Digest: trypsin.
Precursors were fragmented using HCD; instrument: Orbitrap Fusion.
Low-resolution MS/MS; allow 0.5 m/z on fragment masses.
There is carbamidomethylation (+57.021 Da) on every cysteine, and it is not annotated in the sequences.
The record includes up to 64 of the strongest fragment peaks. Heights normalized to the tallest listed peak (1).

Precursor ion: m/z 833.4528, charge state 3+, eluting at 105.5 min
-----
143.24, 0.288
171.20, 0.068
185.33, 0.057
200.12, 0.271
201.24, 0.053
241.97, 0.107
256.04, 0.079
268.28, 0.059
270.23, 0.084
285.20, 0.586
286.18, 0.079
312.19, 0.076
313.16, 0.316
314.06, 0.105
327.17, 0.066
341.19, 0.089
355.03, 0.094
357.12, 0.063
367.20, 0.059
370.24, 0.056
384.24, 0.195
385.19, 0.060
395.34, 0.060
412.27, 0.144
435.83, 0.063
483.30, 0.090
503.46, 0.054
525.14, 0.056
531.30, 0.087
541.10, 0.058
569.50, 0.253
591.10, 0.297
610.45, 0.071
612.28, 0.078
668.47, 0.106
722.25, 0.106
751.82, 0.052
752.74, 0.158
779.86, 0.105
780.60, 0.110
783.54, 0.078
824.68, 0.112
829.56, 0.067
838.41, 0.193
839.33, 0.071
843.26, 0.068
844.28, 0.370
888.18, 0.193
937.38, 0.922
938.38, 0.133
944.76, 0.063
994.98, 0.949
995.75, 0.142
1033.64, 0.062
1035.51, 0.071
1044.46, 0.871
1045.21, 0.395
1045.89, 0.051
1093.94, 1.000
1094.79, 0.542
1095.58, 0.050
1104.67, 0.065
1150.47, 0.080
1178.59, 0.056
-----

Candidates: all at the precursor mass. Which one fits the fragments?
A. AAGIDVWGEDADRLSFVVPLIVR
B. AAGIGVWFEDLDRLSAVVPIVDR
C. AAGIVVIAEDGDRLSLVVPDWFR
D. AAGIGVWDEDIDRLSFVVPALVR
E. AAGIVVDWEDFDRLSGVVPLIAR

Candidate E. The b and y ions that match come to 6 for A, 8 for B, 16 for C, 7 for D and 20 for E.

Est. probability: 0.99
Fragment matches: 1093.94 y19^2; 994.98 y17^2; 937.38 y16^2; 1044.46 y18^2; 285.20 y5^2 or a4; 844.28 y15^2; 313.16 b4; 591.10 y11^2; 143.24 b2; 200.12 b3; 569.50 y5; 384.24 y7^2 or a5; 838.41 b15^2; 412.27 b5; 824.68 y8; 668.47 y6; 722.25 y13^2; 779.86 y14^2; 483.30 a6; 341.19 y3-18; 1150.47 y20^2; 1178.59 y21^2